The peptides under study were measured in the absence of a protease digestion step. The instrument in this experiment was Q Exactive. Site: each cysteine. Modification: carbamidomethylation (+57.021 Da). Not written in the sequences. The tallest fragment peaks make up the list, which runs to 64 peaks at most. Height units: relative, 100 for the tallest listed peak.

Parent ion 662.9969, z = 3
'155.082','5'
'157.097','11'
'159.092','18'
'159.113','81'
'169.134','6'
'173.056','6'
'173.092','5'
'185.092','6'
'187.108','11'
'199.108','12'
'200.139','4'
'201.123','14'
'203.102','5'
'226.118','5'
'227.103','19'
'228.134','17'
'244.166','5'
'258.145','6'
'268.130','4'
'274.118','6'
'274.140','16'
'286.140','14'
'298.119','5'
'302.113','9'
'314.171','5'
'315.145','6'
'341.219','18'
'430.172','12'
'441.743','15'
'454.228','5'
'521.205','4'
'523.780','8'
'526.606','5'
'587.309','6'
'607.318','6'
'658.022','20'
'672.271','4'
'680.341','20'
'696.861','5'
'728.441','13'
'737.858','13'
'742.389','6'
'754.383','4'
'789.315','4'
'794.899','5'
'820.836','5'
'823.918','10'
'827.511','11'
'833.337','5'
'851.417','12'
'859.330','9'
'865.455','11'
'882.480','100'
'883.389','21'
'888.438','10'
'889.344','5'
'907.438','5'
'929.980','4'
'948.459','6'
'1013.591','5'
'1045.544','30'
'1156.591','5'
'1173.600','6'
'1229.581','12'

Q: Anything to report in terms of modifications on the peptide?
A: No, there is none to report.

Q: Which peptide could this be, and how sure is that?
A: {"DGLNLDWQYPGSRGSPPK": "99%"}

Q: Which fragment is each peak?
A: immonium W 159.092, b2 173.056, y2 244.166, a3 258.145, b3-H2O 268.130, b3 286.140, y3 341.219, DWQ internal 430.172, y9(2+) 441.743, y11(2+) 587.309, y12(2+) 680.341, y13(2+) 737.858, y15(2+) 851.417, y9-NH3 865.455, y9 882.480, y10 1045.544, y11 1173.600

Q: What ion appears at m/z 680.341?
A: m/z 680.341 represents y12(2+), namely the last 12 residues (WQYPGSRGSPPK), charge 2+.

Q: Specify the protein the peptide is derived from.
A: Chitinase-like protein 3 (Chil3, O35744, Mus musculus), residues 133 to 150 (shared; other genes: 1).

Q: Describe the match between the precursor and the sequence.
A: Taking 662.9938 as the calculated m/z, the error equals +4.7 ppm.

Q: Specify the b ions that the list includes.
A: b2 and b3.